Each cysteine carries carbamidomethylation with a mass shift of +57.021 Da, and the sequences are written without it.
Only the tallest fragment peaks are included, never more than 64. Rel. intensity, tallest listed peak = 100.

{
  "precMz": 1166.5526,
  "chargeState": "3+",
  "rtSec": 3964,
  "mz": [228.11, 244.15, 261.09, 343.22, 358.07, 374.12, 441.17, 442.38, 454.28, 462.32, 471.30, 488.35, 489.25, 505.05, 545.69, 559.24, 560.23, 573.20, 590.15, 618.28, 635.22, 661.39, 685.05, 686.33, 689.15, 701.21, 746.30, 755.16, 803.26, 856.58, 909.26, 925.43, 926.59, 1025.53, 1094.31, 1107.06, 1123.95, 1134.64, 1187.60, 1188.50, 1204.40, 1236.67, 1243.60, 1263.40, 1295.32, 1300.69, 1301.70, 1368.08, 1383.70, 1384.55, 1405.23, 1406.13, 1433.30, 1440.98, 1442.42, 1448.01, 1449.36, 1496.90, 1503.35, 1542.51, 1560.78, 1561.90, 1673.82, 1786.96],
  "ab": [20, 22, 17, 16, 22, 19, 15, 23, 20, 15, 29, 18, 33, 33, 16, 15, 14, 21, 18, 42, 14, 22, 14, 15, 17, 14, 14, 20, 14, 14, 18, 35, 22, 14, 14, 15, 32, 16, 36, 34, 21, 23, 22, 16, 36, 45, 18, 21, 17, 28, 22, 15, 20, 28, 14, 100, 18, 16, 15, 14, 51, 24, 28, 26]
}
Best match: INDQFAGYSQQDSQELLLFLM(ox)DGLHEDLNK
Estimated probability: 0.99
PTMs: oxidation on M21; Share of listed intensity explained: 45%; Bonds covered: 14 of 29; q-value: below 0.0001; Observed mass: 3496.636 Da; Order taken from the database: I1-N2, Q4-A6, S9-Q11, D12-E15, L18-F19, L20-D22, G23-E26, N29-K30
Peak labels:
m/z 228.11: b2
m/z 244.15: y2-NH3
m/z 261.09: y2
m/z 343.22: b3
m/z 374.12: y3
m/z 454.28: b4-NH3 or y8-H2O++
m/z 471.30: b4 or y4-H2O
m/z 489.25: y4
m/z 618.28: y5 or b5
m/z 746.30: b7
m/z 856.58: b15++
m/z 925.43: y8
m/z 926.59: y8 13C
m/z 1123.95: y19++
m/z 1187.60: y10 or y20++
m/z 1295.32: y22++
m/z 1300.69: y11
m/z 1301.70: y11 13C
m/z 1405.23: y24++
m/z 1440.98: y25++ or b25++
m/z 1560.78: y13
m/z 1561.90: y13 13C
m/z 1673.82: y14
m/z 1786.96: y15

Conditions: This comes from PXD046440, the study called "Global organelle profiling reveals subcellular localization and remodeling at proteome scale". The study's record names Homo sapiens and Human coronavirus OC43. The study maps the subcellular location of human proteins by immuno-capture of organelles and subcellular structures from HEK293 cells carrying CRISPR-introduced endogenous tags, followed by mass spectrometry. It also profiles how protein localization changes after infection with coronavirus OC43. A centrifugation-based nuclear/organelle/cytosol fractionation complements the immunoprecipitations. Sample conditions: strain: HEK293; material: cells. The digestion used trypsin. Tandem mass spectra were obtained on Orbitrap Fusion Lumos by means of HCD fragmentation. Low-resolution MS/MS; allow 0.5 m/z on fragment masses.